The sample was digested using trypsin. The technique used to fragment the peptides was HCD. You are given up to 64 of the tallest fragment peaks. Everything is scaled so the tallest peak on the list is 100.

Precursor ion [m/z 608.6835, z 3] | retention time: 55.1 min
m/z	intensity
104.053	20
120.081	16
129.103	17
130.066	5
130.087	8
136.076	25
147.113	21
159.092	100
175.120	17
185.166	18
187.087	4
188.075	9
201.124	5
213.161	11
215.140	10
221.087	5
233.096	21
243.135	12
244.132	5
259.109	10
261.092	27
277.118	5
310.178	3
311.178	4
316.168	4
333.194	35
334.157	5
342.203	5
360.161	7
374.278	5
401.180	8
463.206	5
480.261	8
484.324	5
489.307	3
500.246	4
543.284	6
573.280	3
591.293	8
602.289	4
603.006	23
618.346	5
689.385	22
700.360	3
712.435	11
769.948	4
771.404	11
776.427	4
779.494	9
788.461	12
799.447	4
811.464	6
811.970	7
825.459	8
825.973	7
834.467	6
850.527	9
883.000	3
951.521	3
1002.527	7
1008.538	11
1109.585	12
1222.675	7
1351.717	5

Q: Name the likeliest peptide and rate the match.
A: REDVLSAWAGVRPLVR
Match probability: 0.99

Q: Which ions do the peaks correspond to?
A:
m/z 159.09: imm(W)
m/z 175.12: y(1)
m/z 401.18: b(3)
m/z 484.32: y(4)
m/z 500.25: b(4)
m/z 603.01: parent-NH3+++
m/z 700.36: b(6)
m/z 712.44: y(13)++
m/z 769.95: y(14)++
m/z 771.40: b(7)
m/z 779.49: y(7)-NH3
m/z 825.46: b(15)++
m/z 834.47: y(15)++
m/z 850.53: y(8)-NH3
Looks chimeric with: MEVIELTGYVAEDKVK (3+, m/z 608.66): y(1) 147.11, b(2) 261.09, b(3) 360.16, y(3) 374.28, y(4) 489.31, b(5) 602.29, y(5) 618.35, y(6) 689.39, y(8) 951.52, y(9) 1008.54, y(10) 1109.59, y(11) 1222.68, y(12) 1351.72